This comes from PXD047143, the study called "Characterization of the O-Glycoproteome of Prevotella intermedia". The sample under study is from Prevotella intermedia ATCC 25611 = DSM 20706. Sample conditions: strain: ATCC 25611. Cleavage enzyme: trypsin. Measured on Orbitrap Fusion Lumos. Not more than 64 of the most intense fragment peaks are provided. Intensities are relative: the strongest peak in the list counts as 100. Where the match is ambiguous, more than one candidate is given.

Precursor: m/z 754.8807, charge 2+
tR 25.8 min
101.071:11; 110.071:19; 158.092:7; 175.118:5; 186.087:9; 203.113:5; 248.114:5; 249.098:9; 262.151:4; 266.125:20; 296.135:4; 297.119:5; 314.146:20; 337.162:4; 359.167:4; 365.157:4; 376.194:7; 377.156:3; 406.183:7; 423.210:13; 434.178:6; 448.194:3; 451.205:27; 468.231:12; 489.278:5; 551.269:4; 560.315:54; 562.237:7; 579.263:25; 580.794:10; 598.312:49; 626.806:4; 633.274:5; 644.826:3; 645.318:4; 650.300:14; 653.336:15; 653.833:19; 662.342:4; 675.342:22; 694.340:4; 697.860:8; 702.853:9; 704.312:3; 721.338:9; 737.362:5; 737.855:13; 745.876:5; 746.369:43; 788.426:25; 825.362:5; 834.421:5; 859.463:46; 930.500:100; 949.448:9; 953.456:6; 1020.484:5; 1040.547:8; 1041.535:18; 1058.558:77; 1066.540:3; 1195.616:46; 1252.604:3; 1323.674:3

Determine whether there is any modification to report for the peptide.
No.

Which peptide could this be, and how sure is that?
{"NAQHQAALDALNSR": "99%"}

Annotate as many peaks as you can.
175.118 y1+
262.151 y2+
376.194 y3+
489.278 y4+
560.315 y5+
675.342 y6+
788.426 y7+
859.463 y8+
930.500 y9+
1058.558 y10+
1195.616 y11+
598.312 y11++
1323.674 y12+
662.342 y12++
697.860 y13++
186.087 b2+
314.146 b3+
451.205 b4+
579.263 b5+
650.300 b6+
721.338 b7+
834.421 b8+
949.448 b9+
1020.484 b10+
359.167 y3-NH3+
1040.547 y10-H2O+
1041.535 y10-NH3+
653.336 y12-H2O++
653.833 y12-NH3++
296.135 b3-H2O+
297.119 b3-NH3+
434.178 b4-NH3+
562.237 b5-NH3+
633.274 b6-NH3+
704.312 b7-NH3+
158.092 a2+
423.210 a4+
551.269 a5+
745.876 prec-H2O++
746.369 prec-NH3++
266.125 internal QH
337.162 internal AQH
101.071 Q immonium
110.071 H immonium

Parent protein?
Major outer membrane protein OmpA (PI172_0587, A0AAD1F6L6), residues 243 to 256 (other genes whose proteins hold it: 12).